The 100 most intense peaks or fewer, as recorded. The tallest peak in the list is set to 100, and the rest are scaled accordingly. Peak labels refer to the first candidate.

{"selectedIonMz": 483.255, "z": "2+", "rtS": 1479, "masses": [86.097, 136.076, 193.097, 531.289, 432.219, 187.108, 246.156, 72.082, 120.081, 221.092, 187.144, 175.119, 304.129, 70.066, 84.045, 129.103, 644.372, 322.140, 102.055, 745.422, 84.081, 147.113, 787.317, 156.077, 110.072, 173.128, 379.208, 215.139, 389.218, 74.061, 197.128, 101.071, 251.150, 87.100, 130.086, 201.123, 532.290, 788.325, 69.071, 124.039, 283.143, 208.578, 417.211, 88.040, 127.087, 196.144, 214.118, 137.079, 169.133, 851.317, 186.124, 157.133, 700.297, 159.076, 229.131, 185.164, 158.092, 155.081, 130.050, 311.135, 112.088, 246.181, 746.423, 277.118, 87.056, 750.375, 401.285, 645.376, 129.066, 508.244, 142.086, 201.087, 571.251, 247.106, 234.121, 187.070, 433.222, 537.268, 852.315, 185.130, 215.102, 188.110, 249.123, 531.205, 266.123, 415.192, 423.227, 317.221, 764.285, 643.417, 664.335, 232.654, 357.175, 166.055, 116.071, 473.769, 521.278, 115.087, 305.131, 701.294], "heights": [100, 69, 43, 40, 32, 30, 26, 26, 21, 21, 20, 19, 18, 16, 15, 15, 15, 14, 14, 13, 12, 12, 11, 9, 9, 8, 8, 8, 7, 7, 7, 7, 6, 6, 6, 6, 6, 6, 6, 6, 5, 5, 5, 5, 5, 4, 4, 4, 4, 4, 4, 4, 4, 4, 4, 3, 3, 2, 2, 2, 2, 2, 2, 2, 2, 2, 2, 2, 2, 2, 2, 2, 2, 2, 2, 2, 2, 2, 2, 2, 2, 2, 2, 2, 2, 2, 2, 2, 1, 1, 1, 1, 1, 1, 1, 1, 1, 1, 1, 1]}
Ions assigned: 175.119 (y1) | 246.156 (y2) | 432.219 (y4) | 531.289 (y5) | 644.372 (y6) | 745.422 (y7) | 221.092 (b2) | 322.140 (b3) | 158.092 (y1-NH3) | 229.131 (y2-NH3) | 415.192 (y4-NH3) | 304.129 (b3-H2O) | 417.211 (b4-H2O) | 193.097 (a2) | 159.076 (int. GE-CO) | 187.070 (int. GE) | 187.144 (int. TL-CO) | 197.128 (int. TL-H2O) | 201.087 (int. EA) | 215.139 (int. TL) | 357.175 (int. VGEA) | 72.082 (immonium V) | 74.061 (immonium T) | 84.045 (immonium E-H2O) | 86.097 (immonium L/I) | 102.055 (immonium E) | 112.088 (immonium R-NH3) | 136.076 (immonium Y) | 87.100 (immonium L/I isotope) | 137.079 (immonium Y isotope) | 305.131 (b3-H2O isotope) | 433.222 (y4 isotope) | 532.290 (y5 isotope) | 645.376 (y6 isotope) | 746.423 (y7 isotope)
Top hit: GYTLVGEAR
Match confidence: 99%
Not ruled out: none in contention
Molecular formula: C42H68N12O14; Matched intensity: 64%; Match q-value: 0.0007; Protein: Sushi domain-containing protein (A0ABI7W889); Position in protein: 62-70; Taxon: Felis catus; Measured neutral mass: 964.495 Da

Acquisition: Sample from Felis catus. Sample details: material: brain tissue; health: healthy. Digestion: trypsin. Mass spectrometer: Q Exactive HF. Fragmentation method: HCD.